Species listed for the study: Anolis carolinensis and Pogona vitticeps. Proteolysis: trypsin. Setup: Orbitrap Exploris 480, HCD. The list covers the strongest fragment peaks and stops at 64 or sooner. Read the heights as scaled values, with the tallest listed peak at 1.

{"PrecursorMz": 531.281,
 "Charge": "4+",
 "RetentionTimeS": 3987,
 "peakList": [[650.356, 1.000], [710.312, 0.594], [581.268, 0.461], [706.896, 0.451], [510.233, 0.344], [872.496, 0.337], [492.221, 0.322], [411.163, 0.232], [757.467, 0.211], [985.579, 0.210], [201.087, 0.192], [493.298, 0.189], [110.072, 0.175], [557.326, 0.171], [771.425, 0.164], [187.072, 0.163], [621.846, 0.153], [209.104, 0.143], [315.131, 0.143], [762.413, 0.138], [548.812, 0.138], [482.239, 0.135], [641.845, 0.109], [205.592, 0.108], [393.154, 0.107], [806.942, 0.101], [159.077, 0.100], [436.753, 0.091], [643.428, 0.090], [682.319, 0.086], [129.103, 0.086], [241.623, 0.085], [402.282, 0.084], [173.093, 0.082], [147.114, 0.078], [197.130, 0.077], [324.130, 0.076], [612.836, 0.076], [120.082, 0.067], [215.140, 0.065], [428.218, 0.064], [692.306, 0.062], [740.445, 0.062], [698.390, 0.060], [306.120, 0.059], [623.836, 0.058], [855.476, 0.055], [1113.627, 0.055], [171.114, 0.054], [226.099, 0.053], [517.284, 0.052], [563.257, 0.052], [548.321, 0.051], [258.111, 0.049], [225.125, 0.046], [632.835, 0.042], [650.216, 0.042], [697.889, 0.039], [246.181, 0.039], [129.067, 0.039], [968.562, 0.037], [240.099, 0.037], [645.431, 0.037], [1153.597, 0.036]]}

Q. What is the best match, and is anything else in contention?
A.
- HADSVAELGEQIDNLQRVK [firm]

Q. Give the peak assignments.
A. y11(2+) 650.36; b7 710.31; b6 581.27; y12(2+) 706.90; b5 510.23; y7 872.50; b5-H2O 492.22; b4 411.16; y6 757.47; y8 985.58; internal-AE 201.09; y8(2+) 493.30; Imm-H 110.07; y9(2+) 557.33; y13(2+) 771.43; internal-AD 187.07; y10(2+) 621.85; b2 209.10; internal-GEQ 315.13; y13-H2O(2+) 762.41; y9-NH3(2+) 548.81; a5 482.24; y11-NH3(2+) 641.85; b4-H2O 393.15; y14(2+) 806.94; internal-AD-CO 159.08; y7(2+) 436.75; y5 643.43; a7 682.32; y1-H2O 129.10; y3 402.28; internal-AE-CO 173.09; y1 147.11; b3 324.13; y10-H2O(2+) 612.84; internal-LGEQ 428.22; b7-H2O 692.31; y6-NH3 740.45; y12-NH3(2+) 698.39; b3-H2O 306.12; y7-NH3 855.48; y9 1113.63; internal-VA 171.11; b6-H2O 563.26; y9-H2O(2+) 548.32; internal-EQ 258.11; y12-H2O(2+) 697.89; y2 246.18; y8-NH3 968.56; internal-EQ-H2O 240.10

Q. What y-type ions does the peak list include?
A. y1, y2, y3, y5, y6, y7, y8, y9, y10, y11, y12, y13 and y14.